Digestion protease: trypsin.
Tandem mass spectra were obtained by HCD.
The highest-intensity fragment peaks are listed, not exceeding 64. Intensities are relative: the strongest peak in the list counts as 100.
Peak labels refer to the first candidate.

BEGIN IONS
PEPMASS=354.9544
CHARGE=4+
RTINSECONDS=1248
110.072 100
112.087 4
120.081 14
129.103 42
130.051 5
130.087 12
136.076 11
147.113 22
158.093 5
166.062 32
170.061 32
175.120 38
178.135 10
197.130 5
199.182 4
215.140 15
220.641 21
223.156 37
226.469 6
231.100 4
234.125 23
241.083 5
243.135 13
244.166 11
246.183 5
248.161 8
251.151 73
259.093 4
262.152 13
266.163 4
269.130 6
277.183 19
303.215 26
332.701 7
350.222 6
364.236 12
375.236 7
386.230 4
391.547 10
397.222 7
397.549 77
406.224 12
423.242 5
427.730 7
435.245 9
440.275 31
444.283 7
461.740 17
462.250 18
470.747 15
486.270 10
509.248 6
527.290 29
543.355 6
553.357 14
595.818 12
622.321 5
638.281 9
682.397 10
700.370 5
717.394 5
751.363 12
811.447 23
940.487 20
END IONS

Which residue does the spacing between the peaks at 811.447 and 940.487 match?
Observed difference: 129.040. Matching residue: glutamate (E). Residue mass: 129.043.

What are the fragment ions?
y1 +R (175.120), y2 +K (303.215), y3 +H (440.275), y3++ (220.641), y4 +L (553.357), y4++ (277.183), y5 +E (682.397), y6 +E (811.447), y6++ (406.224), y7 +E (940.487), y7++ (470.747), y8++ +L (527.290), y9++ +H (595.818), y9+++ (397.549), y10+++ +L (435.245), b3 +LLH (364.236), y1-NH3 (158.093), y5-H2O++ (332.701), y6-H2O++ (397.222), y7-H2O++ (461.740), b6-H2O (717.394), a2 (199.182), int(LE-CO) (215.140), int(LH-CO) (223.156), int(EE-CO) (231.100), int(EE-H2O) (241.083), int(LE) (243.135), int(LH) (251.151), int(EE) (259.093), int(HK) (266.163), imm. H (110.072), imm. R-NH3 (112.087)

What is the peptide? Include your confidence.
LLHLEEELHKR [0.99]

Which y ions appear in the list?
y1, y2, y3, y4, y5, y6, y7, y8, y9 and y10.

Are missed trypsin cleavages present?
1 missed: after K10.